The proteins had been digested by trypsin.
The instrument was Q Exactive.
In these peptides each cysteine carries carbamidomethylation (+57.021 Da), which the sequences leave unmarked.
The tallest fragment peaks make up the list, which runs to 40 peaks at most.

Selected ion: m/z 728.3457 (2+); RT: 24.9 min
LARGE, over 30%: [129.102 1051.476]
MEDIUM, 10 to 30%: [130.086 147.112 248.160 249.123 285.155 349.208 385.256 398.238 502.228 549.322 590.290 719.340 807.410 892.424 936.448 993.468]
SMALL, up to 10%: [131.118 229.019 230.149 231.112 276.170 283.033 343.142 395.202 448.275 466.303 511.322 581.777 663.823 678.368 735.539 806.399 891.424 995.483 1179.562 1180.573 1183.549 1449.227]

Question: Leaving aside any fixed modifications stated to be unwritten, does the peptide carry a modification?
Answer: No modifications to list.

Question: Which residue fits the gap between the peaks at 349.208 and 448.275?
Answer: The gap amounts to 99.067; the matching residue is valine (V) at residue mass 99.068.

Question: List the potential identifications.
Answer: EFKDEEETVTTK
Est. probability: 99%

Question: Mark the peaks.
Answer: y1-H2O 129.10, y9 1051.48, y3 349.21, precursor-H2O++ 719.34, y2 248.16, y1 147.11, b4-H2O 502.23, a2 249.12, y10++ 590.29, y5 549.32, y8 936.45, y1-NH3 130.09, y7 807.41, y11++ 663.82, y7-H2O++ 395.20, y10 M+1 1180.57, int. FK 276.17, y10 1179.56, y6 678.37, y4 448.28, y2-H2O 230.15, y10-NH3++ 581.78

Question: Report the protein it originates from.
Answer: Clathrin interactor 1 (CLINT1, A0A671VMV9), residues 261 to 272; number of other genes with the same peptide: 1.